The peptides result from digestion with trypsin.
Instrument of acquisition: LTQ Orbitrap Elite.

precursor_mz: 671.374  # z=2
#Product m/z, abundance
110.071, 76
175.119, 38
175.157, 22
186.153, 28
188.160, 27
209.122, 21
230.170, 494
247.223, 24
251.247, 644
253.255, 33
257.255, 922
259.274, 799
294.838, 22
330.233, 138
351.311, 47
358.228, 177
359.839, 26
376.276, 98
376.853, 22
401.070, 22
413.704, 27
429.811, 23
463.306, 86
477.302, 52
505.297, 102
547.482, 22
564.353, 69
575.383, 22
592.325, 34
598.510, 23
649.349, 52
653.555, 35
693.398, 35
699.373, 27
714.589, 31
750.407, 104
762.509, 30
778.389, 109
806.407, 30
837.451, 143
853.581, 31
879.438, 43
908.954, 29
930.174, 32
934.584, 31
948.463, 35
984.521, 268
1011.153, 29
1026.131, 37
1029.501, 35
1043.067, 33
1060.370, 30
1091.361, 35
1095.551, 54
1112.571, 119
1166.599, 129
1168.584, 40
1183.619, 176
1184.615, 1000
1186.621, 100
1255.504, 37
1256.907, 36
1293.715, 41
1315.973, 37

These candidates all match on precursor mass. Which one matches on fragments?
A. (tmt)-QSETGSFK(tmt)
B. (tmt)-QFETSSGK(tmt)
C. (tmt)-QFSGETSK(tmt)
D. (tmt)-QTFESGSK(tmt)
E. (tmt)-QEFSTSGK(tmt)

Select C ((tmt)-QFSGETSK(tmt)). Matched b and y ions by option: 3 for A, 5 for B, 13 for C, 5 for D and 3 for E.

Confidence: 99%
Matched peaks:
  376.276 y1
  463.306 y2
  564.353 y3
  693.398 y4
  750.407 y5
  837.451 y6
  984.521 y7
  358.228 b1
  505.297 b2
  592.325 b3
  649.349 b4
  778.389 b5
  879.438 b6
  948.463 b7-H2O
  330.233 a1
  477.302 a2
  230.170 cleaved tag